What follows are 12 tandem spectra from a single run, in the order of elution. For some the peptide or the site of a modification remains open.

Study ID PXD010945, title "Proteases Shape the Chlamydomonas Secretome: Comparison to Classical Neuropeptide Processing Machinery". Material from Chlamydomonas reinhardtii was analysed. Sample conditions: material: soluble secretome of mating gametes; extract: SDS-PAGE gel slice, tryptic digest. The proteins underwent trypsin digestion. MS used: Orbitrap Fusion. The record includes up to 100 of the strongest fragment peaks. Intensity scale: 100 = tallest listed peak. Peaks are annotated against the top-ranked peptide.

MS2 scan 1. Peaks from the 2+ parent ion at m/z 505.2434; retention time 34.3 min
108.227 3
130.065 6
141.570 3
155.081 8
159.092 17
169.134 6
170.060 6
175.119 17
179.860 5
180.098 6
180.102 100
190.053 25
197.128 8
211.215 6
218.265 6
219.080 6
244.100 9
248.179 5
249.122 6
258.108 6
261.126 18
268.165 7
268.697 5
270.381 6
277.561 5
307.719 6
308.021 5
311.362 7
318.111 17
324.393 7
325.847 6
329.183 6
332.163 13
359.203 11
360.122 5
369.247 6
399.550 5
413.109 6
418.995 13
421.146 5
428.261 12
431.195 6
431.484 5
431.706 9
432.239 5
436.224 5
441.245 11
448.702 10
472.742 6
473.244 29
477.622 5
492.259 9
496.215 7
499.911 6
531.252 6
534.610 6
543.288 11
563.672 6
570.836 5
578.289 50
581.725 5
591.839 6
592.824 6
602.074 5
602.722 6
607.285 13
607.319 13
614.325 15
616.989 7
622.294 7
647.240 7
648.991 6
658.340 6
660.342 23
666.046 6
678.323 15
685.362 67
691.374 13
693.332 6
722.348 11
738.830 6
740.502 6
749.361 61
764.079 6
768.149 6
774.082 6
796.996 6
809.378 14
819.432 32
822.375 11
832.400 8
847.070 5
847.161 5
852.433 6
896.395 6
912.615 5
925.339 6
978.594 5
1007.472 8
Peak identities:
ion	m/z
y1	175.12
y4	492.26
y5	607.29
y6	678.32
y7	749.36
y8	896.40
y8++	448.70
b2	261.13
b3	332.16
y4-CH4SO	428.26
y5-CH4SO	543.29
y6-CH4SO	614.33
y7-CH4SO	685.36
y8-CH4SO	832.40
b2-CH4SO	197.13
b3-CH4SO	268.17
prec-CH4SO++	473.24
Best match: LM[Oxidation]AADVAM[Oxidation]R
Confidence: 0.99

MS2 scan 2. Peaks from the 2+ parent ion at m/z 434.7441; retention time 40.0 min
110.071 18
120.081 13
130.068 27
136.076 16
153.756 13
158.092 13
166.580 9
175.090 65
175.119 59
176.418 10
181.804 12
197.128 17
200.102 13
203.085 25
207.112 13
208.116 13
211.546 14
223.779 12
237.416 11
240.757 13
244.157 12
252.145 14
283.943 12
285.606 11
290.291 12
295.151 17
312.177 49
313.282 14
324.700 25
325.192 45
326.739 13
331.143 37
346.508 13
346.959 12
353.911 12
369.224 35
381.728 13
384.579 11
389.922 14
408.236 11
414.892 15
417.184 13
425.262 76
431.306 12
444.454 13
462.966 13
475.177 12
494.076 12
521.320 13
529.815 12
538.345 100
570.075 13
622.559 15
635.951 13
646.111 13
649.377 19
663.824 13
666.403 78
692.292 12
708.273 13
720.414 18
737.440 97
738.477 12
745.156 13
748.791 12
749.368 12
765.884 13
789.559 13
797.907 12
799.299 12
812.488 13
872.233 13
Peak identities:
ion	m/z
y1	175.12
y2	312.18
y3	425.26
y4	538.35
y5	666.40
y6	737.44
y6++	369.22
b2	203.09
b3	331.14
y1-NH3	158.09
y2-NH3	295.15
y3-NH3	408.24
y4-NH3	521.32
y5-NH3	649.38
y5-NH3++	325.19
y6-NH3	720.41
a2	175.09
internal-AQ	200.10
imm H	110.07
Best match: MAQLLHR
Confidence: 0.99

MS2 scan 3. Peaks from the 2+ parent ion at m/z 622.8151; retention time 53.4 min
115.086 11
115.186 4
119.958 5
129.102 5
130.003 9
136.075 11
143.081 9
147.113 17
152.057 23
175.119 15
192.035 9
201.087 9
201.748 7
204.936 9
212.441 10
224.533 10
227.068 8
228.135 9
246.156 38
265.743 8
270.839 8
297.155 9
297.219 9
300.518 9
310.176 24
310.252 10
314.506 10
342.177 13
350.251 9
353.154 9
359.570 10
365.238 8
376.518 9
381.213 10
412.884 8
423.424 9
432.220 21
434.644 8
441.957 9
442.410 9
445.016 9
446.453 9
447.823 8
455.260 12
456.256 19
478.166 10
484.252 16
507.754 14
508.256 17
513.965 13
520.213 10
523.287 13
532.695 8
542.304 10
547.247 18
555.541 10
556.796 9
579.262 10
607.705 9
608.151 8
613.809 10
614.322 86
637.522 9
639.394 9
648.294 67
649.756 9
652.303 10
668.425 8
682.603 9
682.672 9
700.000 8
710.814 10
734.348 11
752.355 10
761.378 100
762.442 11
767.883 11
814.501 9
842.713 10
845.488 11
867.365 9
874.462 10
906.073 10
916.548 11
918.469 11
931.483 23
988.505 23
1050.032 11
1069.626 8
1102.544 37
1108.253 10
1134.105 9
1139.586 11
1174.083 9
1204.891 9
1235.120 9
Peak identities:
ion	m/z
y1	175.12
y2	246.16
y4	432.22
y5	547.25
y6	648.29
y7	761.38
y8	874.46
y9	931.48
y10	988.51
y12	1102.54
b2	143.08
b7	484.25
b6-H2O	353.15
a2	115.09
a7	456.26
prec-H2O++	613.81
internal-GGL	228.14
Best match: AAGGGGLLTDADAR
Confidence: 0.99

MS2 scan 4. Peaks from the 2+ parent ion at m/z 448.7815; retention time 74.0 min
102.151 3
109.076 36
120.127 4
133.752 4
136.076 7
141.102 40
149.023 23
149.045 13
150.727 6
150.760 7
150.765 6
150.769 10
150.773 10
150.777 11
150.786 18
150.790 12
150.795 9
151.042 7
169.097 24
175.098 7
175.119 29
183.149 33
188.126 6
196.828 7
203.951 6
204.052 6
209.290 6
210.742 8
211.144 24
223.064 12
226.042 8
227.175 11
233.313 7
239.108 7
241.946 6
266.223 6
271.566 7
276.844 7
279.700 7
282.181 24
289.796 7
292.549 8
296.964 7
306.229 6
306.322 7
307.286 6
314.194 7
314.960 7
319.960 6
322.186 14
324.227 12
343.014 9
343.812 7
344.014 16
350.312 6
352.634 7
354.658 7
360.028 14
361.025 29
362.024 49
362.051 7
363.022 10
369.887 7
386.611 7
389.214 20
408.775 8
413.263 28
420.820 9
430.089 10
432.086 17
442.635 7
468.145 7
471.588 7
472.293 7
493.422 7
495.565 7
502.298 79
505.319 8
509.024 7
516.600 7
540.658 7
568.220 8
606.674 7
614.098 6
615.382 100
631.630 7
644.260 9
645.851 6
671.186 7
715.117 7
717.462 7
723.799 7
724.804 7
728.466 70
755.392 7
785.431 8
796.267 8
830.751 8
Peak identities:
ion	m/z
y1	175.12
y3	389.21
y4	502.30
y5	615.38
y6	728.47
y7++	413.26
b2	169.10
b3	282.18
a2	141.10
internal-PLL	324.23
Best match: APLLLVDR
Confidence: 0.99

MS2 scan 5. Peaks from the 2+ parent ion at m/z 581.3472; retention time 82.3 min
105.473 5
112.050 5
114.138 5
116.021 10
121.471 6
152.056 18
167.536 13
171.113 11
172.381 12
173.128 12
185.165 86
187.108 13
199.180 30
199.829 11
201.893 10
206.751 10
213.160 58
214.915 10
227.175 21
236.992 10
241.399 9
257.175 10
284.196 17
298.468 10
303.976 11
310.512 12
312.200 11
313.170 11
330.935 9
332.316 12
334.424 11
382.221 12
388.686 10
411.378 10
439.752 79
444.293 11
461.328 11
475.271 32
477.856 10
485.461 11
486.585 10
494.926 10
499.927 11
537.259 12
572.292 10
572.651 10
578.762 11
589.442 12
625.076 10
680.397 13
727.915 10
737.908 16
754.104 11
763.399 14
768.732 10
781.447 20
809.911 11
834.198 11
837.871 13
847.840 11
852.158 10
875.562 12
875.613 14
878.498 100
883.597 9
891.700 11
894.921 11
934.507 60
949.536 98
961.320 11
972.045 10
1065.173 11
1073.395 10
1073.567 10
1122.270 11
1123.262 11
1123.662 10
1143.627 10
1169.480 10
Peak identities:
ion	m/z
y6	680.40
y7	781.45
y8	878.50
y8++	439.75
y9	949.54
y9++	475.27
b2	213.16
b3	284.20
y7-H2O++	382.22
a2	185.17
Best match: VIAPTATFTLK
Confidence: 0.90

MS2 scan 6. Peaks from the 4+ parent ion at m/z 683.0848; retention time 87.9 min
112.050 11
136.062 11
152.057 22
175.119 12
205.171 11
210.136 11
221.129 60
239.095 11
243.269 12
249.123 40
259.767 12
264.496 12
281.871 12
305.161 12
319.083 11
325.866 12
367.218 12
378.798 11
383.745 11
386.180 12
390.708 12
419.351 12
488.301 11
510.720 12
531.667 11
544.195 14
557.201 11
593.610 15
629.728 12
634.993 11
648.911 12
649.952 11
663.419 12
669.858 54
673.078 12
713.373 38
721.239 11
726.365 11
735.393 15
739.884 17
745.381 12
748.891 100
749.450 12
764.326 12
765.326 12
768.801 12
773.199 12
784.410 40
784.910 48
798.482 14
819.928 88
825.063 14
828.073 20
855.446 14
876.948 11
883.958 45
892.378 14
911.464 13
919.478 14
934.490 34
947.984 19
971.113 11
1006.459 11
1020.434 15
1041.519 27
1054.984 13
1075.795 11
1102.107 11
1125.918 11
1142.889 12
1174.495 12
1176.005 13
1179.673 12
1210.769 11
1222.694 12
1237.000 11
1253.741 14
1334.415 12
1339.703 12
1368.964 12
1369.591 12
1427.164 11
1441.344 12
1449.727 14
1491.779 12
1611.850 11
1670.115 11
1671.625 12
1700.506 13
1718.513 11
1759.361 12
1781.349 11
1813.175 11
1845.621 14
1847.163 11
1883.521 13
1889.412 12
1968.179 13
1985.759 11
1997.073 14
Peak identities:
ion	m/z
y1	175.12
y5	735.39
y7	934.49
y11++	669.86
y12++	713.37
y13++	748.89
y14++	784.41
y15++	819.93
y16++	855.45
y17++	883.96
y18++	919.48
y19++	947.98
b2	249.12
b11	892.38
b13	1020.43
y13-H2O++	739.88
a2	221.13
y14++ isotope	784.91
Best match: TFASGGGAGEGAGAAAASPAHVAQFLYHR
Confidence: 0.90

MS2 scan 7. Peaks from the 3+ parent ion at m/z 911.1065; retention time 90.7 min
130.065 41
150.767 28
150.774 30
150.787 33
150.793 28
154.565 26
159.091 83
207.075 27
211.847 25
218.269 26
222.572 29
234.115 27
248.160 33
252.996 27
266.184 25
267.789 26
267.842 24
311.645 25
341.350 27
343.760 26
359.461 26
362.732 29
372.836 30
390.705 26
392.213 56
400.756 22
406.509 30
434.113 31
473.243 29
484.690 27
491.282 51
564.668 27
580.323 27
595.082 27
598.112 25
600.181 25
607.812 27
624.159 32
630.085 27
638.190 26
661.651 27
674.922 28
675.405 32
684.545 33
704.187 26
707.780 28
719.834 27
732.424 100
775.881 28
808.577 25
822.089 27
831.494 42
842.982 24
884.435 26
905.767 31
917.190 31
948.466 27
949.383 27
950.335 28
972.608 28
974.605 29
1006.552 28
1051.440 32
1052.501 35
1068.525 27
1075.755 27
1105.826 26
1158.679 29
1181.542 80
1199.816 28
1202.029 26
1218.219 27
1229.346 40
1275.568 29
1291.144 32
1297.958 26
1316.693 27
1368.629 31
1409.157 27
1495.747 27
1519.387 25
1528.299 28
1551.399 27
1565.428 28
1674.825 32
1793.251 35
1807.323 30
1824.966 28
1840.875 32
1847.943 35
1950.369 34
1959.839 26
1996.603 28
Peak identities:
ion	m/z
y2	248.16
y4	392.21
y5	491.28
y7	675.41
y8	732.42
y9	831.49
y16++	775.88
b10	1052.50
b11	1181.54
b13++	719.83
Best match: DAVTHLTDAQEWAGNGSM[Oxidation]VGAIVGSTK
Confidence: 0.90

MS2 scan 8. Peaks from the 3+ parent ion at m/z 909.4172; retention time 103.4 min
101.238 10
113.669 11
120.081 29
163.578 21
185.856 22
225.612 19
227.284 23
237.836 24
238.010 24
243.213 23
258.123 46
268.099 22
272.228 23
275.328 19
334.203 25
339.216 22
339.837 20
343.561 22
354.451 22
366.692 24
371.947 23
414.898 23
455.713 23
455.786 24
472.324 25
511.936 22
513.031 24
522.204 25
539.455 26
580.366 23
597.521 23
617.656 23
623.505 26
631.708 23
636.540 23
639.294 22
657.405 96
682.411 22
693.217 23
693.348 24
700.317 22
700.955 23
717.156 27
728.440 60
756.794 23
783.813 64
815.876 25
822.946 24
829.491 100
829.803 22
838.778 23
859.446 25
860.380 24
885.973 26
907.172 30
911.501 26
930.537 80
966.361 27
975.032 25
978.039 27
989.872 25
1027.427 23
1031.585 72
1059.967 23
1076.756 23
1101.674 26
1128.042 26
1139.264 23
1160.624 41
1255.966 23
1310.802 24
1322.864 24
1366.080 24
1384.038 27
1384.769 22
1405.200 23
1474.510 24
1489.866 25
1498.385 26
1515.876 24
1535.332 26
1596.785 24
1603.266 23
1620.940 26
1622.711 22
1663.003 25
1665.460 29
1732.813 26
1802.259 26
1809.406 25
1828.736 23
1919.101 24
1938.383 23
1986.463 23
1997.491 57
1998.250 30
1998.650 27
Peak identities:
ion	m/z
y4	472.32
y6	657.41
y7	728.44
y8	829.49
y9	930.54
y10	1031.59
y11	1160.62
b2	258.12
imm F	120.08
Best match: WALADAGDGM[Oxidation]DDANFETTTANAAILR
Confidence: 0.90

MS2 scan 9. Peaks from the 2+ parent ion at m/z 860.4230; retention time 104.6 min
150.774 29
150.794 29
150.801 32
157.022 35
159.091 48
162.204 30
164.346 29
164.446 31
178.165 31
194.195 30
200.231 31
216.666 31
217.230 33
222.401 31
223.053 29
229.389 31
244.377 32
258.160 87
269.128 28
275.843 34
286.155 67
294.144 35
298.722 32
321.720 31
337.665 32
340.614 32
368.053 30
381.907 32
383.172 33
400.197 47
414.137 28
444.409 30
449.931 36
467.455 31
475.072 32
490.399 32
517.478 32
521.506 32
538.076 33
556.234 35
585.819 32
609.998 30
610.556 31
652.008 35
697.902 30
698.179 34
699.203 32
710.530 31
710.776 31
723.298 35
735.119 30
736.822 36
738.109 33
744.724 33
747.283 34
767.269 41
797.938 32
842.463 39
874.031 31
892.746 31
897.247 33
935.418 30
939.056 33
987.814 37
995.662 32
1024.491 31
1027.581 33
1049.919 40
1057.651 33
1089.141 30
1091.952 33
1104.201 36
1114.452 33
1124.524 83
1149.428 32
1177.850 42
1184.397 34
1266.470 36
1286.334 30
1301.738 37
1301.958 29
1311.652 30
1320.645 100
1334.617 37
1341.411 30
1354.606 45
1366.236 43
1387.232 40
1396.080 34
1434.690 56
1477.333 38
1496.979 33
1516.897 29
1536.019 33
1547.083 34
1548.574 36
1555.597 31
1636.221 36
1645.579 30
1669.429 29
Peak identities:
ion	m/z
y9	1124.52
y11	1320.65
y12	1434.69
b2	286.16
b3	400.20
b3-NH3	383.17
a2	258.16
imm W	159.09
Best match: WVNPVYLDESSWPK
Confidence: 0.60

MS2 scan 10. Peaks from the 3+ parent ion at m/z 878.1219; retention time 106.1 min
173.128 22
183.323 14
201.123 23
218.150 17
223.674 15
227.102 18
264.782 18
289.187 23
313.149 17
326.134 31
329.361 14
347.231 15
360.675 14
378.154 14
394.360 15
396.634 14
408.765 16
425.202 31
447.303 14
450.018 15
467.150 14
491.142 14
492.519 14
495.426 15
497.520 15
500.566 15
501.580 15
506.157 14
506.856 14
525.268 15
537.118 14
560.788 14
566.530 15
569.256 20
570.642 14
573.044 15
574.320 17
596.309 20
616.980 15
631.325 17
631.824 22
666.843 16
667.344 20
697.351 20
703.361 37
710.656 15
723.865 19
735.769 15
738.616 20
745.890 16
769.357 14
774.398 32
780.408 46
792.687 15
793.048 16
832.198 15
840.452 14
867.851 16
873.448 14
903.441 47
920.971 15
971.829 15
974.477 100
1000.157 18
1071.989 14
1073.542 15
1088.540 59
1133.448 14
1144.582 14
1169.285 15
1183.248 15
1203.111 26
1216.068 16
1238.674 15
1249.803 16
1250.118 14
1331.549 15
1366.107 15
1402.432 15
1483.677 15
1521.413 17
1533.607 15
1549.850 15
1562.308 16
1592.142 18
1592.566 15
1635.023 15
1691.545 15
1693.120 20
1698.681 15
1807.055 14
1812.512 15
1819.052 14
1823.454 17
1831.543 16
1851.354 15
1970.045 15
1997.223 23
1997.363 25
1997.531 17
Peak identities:
ion	m/z
y2	218.15
y3	289.19
y6	574.32
y7	703.36
y8	774.40
y9	903.44
y10	974.48
y11	1073.54
y12	1144.58
y19++	920.97
y25++	1203.11
b5	525.27
b16++	780.41
y2-NH3	201.12
internal-PEEAAA	569.26
Best match: LNPEAGPLKPEEAAAAVAEAEADVAAK
Confidence: 0.90

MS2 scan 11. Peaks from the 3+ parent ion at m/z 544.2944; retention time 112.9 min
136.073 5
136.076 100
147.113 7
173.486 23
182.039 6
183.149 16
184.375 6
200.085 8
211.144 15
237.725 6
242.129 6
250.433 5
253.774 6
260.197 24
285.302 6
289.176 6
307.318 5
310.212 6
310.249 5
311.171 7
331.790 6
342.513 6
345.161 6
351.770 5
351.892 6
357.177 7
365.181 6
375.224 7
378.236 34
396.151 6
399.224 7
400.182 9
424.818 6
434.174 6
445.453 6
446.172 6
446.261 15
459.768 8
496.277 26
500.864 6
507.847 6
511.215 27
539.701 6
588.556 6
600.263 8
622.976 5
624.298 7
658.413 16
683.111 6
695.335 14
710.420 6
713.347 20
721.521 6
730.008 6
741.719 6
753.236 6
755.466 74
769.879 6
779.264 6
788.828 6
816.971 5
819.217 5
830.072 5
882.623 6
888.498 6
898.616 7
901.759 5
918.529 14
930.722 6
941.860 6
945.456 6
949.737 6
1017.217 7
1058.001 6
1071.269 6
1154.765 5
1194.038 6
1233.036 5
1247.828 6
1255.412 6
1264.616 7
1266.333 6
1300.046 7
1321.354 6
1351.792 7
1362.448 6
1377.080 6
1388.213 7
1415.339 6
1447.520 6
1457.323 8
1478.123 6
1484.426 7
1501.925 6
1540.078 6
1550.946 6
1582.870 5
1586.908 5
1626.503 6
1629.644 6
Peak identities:
ion	m/z
y1	147.11
y2	260.20
y3	375.22
y4	446.26
y6	658.41
y7	755.47
y7++	378.24
y8	918.53
y8++	459.77
b4	357.18
b8	713.35
b6-H2O	511.22
b7-H2O	624.30
b8-H2O	695.34
internal-PLV	310.21
internal-LGDL	399.22
internal-PLVAD	496.28
imm Y	136.08
Best match: EGGLGDLAYPLVADLK
Confidence: 0.99

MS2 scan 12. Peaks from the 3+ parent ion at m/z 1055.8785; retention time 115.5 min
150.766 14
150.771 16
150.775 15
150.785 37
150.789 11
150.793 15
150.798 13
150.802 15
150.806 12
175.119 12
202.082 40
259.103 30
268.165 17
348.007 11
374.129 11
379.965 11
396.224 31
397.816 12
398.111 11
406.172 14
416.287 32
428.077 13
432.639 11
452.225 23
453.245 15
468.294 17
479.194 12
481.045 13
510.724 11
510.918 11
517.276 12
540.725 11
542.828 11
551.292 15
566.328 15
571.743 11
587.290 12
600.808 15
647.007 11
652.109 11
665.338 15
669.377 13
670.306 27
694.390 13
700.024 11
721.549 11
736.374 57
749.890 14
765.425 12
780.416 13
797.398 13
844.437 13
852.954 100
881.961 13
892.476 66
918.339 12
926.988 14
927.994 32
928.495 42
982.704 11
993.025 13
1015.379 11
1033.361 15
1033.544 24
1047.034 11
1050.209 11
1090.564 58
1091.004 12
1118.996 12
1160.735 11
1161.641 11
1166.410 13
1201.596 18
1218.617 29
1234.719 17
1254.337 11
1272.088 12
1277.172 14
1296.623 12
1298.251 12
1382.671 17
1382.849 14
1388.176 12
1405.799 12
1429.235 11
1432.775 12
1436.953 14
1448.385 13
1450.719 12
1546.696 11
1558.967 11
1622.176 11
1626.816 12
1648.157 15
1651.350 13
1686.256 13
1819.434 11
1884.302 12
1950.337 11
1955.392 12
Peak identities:
ion	m/z
y1	175.12
y3	452.23
y4	551.29
y5	665.34
y6	736.37
y9	1033.54
y9++	517.28
y10	1090.56
y11	1218.62
y17++	892.48
y18++	927.99
b7	670.31
b14	1382.67
y11-NH3	1201.60
y11-H2O++	600.81
y14-H2O++	749.89
prec-NH3+++	1050.21
internal-PGL	268.17
internal-PGLQ	396.22
internal-PGLQG	453.25
internal-PGLQGL	566.33
y18++ isotope	928.50
Best match: GESPEAVADTLLQAPGLQGLQGPTVANVYNR
Confidence: 0.90